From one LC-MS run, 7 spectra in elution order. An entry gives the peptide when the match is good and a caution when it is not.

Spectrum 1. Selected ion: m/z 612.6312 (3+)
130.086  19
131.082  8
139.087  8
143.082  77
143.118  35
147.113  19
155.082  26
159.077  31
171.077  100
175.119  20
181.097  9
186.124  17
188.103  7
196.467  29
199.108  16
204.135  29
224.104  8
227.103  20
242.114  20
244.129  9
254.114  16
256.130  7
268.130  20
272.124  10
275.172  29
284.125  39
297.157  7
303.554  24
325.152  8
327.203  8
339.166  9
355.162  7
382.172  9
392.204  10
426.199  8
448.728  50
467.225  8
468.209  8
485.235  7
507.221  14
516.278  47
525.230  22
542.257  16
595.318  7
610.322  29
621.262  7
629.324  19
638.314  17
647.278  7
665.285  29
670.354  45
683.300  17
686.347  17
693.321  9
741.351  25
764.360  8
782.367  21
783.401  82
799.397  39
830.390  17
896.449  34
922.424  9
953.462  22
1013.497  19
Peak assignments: 147.11 = y1 | 204.14 = y2 | 275.17 = y3 | 516.28 = y6 | 629.32 = y7 | 686.35 = y8 | 799.40 = y9 | 896.45 = y10 | 448.73 = y10²⁺ | 953.46 = y11 | 159.08 = b2 | 256.13 = b3 | 426.20 = b5 | 683.30 = b8 | 130.09 = y1-NH3 | 186.12 = y2-H2O | 782.37 = y9-NH3 | 665.29 = b8-H2O | 922.42 = b11-H2O | 131.08 = a2 | 224.10 = internal SGP-H2O | 242.11 = internal SGP | 268.13 = internal GPP[+15.9949] | 284.13 = internal P[+15.9949]GP[+15.9949] | 325.15 = internal GPP[+15.9949]G | 355.16 = internal SGPP[+15.9949] | 468.21 = internal PP[+15.9949]GP[+15.9949]S | 525.23 = internal PP[+15.9949]GP[+15.9949]SG
Putative peptide: TGPP[+15.9949]GP[+15.9949]SGISGPP[+15.9949]GP[+15.9949]P[+15.9949]GAAGK
Est. probability: 0.20
Next best: TGPP[+15.9949]GP[+15.9949]SGISGP[+15.9949]P[+15.9949]GPP[+15.9949]GAAGK (0.10); TGP[+15.9949]P[+15.9949]GPSGISGPP[+15.9949]GP[+15.9949]P[+15.9949]GAAGK (0.10); TGPP[+15.9949]GP[+15.9949]SGISGP[+15.9949]PGP[+15.9949]P[+15.9949]GAAGK (0.05); something unlisted (0.55)
Same sequence; the site is what is uncertain.

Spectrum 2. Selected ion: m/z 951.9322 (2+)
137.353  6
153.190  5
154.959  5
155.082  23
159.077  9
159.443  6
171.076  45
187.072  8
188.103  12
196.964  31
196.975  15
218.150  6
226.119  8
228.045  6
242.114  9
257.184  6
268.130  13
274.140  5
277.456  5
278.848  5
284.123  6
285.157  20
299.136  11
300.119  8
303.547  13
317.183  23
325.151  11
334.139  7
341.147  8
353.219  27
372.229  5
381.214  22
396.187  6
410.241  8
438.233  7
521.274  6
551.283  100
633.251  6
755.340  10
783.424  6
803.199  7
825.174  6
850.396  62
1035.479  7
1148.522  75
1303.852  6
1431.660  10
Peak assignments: 218.15 = y2 | 381.21 = y3 | 438.23 = y4 | 551.28 = y5 | 850.40 = y8 | 1035.48 = y10 | 1148.52 = y11 | 187.07 = b2 | 755.34 = b8 | 159.08 = a2 | 155.08 = internal GP | 171.08 = internal P[+15.9949]G | 242.11 = internal QP[+15.9949] | 268.13 = internal GPP[+15.9949] | 299.14 = internal P[+15.9949]GQ | 300.12 = internal P[+15.9949]GE | 325.15 = internal GPP[+15.9949]G | 334.14 = internal P[+15.9949]GY | 633.25 = internal P[+15.9949]GEP[+15.9949]GY
Putative peptide: GEMGPP[+15.9949]GIP[+15.9949]GQP[+15.9949]GEP[+15.9949]GYAK
Est. probability: 0.70
Next best: something unlisted (0.30)

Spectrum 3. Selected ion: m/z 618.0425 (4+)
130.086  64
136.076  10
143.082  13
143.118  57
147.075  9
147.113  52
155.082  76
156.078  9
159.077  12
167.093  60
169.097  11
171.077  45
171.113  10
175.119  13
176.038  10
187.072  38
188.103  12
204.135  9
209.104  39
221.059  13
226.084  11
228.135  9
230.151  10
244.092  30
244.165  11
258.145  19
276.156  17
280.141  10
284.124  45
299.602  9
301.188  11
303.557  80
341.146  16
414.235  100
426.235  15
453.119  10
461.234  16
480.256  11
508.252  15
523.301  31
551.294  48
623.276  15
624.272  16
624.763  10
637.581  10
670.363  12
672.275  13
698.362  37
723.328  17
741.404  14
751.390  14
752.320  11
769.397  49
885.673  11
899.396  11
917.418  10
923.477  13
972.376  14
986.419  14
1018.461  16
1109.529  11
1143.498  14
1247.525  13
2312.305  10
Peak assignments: 147.11 = y1 | 276.16 = y2 | 461.23 = y4 | 723.33 = y6 | 917.42 = y7 | 1018.46 = y8 | 1247.53 = y11 | 624.27 = y11²⁺ | 159.08 = b2 | 480.26 = b5 | 551.29 = b6 | 698.36 = b7 | 769.40 = b8 | 923.48 = b10 | 1109.53 = b12 | 130.09 = y1-NH3 | 258.15 = y2-H2O | 899.40 = y7-H2O | 751.39 = b8-H2O | 244.17 = a3 | 523.30 = a6 | 741.40 = a8 | 226.08 = internal GEG-H2O | 228.14 = internal GLG | 244.09 = internal GEG | 280.14 = internal AHA | 284.12 = internal PGE | 341.15 = internal PGEG
Putative peptide: GTLAHAFAPGEGLGGDTH[+57.0215]FDNAEK
Est. probability: 0.75
Next best: something unlisted (0.25)

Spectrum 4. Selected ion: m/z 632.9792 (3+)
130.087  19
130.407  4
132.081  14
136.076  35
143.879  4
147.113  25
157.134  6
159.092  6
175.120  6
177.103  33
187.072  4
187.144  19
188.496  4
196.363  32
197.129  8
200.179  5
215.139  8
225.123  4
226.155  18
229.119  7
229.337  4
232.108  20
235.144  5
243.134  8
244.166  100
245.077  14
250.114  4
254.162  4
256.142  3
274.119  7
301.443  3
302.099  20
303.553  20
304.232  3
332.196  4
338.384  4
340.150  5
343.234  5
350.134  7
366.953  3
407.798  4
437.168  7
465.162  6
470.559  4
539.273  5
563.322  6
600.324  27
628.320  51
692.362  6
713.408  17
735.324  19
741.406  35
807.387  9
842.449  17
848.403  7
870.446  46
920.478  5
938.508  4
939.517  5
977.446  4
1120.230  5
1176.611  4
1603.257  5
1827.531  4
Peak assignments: 147.11 = y1 | 244.17 = y2 | 343.23 = y3 | 563.32 = y5 | 692.36 = y6 | 807.39 = y7 | 920.48 = y8 | 735.32 = b6 | 848.40 = b7 | 977.45 = b8 | 130.09 = y1-NH3 | 226.16 = y2-H2O | 302.10 = internal DEG | 350.13 = internal EGY | 465.16 = internal DEGY | 136.08 = immonium Y
Putative peptide: RP[+15.9949]C[+57.0215]FSALELDEGYVPK
Est. probability: 0.50
Next best: something unlisted (0.50)

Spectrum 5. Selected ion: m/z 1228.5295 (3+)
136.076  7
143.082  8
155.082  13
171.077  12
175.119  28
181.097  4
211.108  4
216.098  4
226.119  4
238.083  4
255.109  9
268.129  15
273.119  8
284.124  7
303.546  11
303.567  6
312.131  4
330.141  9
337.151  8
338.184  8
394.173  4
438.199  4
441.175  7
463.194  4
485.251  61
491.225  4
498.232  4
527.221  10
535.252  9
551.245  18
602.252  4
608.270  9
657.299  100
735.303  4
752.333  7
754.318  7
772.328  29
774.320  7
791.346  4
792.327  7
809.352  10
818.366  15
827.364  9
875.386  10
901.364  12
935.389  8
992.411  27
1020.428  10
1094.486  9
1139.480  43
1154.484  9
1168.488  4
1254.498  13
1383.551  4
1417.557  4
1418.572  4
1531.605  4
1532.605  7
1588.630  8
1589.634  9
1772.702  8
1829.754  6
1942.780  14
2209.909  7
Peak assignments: 175.12 = y1 | 338.18 = y2 | 485.25 = y3 | 657.30 = y5 | 772.33 = y6 | 935.39 = y7 | 992.41 = y8 | 1139.48 = y9 | 1254.50 = y10 | 1417.56 = y11 | 1531.61 = y13 | 1588.63 = y14 | 1772.70 = y16 | 1829.75 = y17 | 1942.78 = y18 | 1020.43 = y19²⁺ | 2209.91 = y21 | 273.12 = b3 | 330.14 = b4 | 602.25 = b7 | 827.36 = b10 | 1094.49 = b13 | 754.32 = y6-H2O | 255.11 = b3-H2O | 312.13 = b4-H2O | 527.22 = b6-H2O | 752.33 = b9-H2O | 809.35 = b10-H2O | 143.08 = internal P[+15.9949]G-CO | 155.08 = internal GP | 171.08 = internal P[+15.9949]G | 211.11 = internal PP[+15.9949] | 216.10 = internal SQ | 226.12 = internal GPA | 268.13 = internal GPP[+15.9949] | 284.12 = internal P[+15.9949]GP[+15.9949] | 438.20 = internal P[+15.9949]GPP[+15.9949]G | 535.25 = internal PP[+15.9949]GPP[+15.9949]G | 551.25 = internal P[+15.9949]GPP[+15.9949]GP[+15.9949] | 136.08 = immonium Y | 1532.61 = y13 13C | 1589.63 = y14 13C
Putative peptide: GSQGSQGPAGPP[+15.9949]GPP[+15.9949]GP[+15.9949]P[+15.9949]GPP[+15.9949]GPSGGGYDFGYDGDFYR
Est. probability: 0.35
Next best: GSQGSQGPAGPP[+15.9949]GP[+15.9949]P[+15.9949]GPP[+15.9949]GPP[+15.9949]GPSGGGYDFGYDGDFYR (0.30); something unlisted (0.35)
Same sequence; the site is what is uncertain.

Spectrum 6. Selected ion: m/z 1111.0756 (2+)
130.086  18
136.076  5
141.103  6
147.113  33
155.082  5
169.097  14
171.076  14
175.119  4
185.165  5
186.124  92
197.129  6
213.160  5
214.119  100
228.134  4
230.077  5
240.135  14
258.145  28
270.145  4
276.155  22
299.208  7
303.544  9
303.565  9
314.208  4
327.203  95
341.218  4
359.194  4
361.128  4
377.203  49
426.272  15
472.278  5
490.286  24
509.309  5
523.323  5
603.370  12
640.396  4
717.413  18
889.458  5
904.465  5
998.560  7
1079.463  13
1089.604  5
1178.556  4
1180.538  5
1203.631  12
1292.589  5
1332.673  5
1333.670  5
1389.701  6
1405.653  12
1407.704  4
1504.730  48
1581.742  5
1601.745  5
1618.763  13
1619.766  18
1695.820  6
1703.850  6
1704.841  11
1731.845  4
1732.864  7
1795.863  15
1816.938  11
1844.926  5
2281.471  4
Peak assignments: 147.11 = y1 | 276.16 = y2 | 377.20 = y3 | 490.29 = y4 | 603.37 = y5 | 717.41 = y6 | 889.46 = y8 | 1581.74 = y13 | 1795.86 = y15 | 214.12 = b2 | 327.20 = b3 | 426.27 = b4 | 640.40 = b6 | 1203.63 = b10 | 1332.67 = b11 | 1389.70 = b12 | 1504.73 = b13 | 1618.76 = b14 | 1731.85 = b15 | 1844.93 = b16 | 130.09 = y1-NH3 | 258.15 = y2-H2O | 359.19 = y3-H2O | 472.28 = y4-H2O | 509.31 = b5-H2O | 1601.75 = b14-NH3 | 186.12 = a2 | 299.21 = a3 | 1703.85 = a15 | 1816.94 = a16 | 185.17 = internal VL-CO | 213.16 = internal VL | 228.13 = internal NL | 230.08 = internal N[+0.9840]N | 314.21 = internal LVT | 341.22 = internal NLL | 136.08 = immonium Y | 1333.67 = b11 13C | 1619.77 = b14 13C | 1704.84 = a15 13C
Putative peptide: NVLVTLYERDEGN[+0.9840]NLLTEK
Est. probability: 0.98
PTMs: deamidation on N13
Formula: C96H157N25O35
Error: +4.2 ppm
Backbone bonds with an ion: 13 of 18
Order taken from the database: N1-V2, T5-L6, Y7-D10

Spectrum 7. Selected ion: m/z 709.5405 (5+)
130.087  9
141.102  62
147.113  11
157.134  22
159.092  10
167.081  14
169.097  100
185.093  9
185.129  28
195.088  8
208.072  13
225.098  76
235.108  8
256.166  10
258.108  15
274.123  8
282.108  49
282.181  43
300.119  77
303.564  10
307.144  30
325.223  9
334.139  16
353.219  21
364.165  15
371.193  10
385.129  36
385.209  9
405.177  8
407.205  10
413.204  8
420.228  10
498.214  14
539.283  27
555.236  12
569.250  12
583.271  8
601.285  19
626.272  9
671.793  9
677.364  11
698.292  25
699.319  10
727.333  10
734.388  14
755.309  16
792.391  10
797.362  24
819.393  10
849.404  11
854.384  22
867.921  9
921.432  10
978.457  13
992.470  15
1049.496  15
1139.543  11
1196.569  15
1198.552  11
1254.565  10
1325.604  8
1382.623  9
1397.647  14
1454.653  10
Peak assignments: 147.11 = y1 | 307.14 = y2 | 420.23 = y3 | 677.36 = y5 | 792.39 = y6 | 978.46 = y7 | 1049.50 = y8 | 1196.57 = y9 | 1382.62 = y11 | 727.33 = y12²⁺ | 819.39 = y14²⁺ | 867.92 = y15²⁺ | 992.47 = y26³⁺ | 225.10 = b2 | 385.13 = b3 | 498.21 = b4 | 569.25 = b5 | 698.29 = b6 | 797.36 = b7 | 1397.65 = b12 | 699.32 = b12²⁺ | 130.09 = y1-NH3 | 256.17 = internal ALA | 258.11 = internal AAD | 282.11 = internal PSD-H2O | 282.18 = internal LPA | 300.12 = internal PSD | 334.14 = internal ADF | 353.22 = internal PALA | 371.19 = internal LAAD | 405.18 = internal FAE[+57.0215] | 413.20 = internal DLPS | 539.28 = internal PALAAD
Putative peptide: SHC[+57.0215]IAEVKEDDLPSDLPALAADFAE[+57.0215]DKEIC[+57.0215]K
Est. probability: 0.25
Next best: SHC[+57.0215]IAEVKEDDLPSDLPALAADFAEDKE[+57.0215]IC[+57.0215]K (0.15); SHC[+57.0215]IAEVKEDDLPSDLPALAADFAEDK[+57.0215]EIC[+57.0215]K (0.15); SHC[+57.0215]IAEVKEDDLPSDLPALAAD[+57.0215]FAEDKEIC[+57.0215]K (0.05); something unlisted (0.40)
Same sequence; the site is what is uncertain.

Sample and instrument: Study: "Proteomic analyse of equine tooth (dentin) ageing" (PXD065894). This sample is of Equus caballus origin. Sample details: material: dentin. Digestion was done with trypsin. Instrument = Q Exactive HF.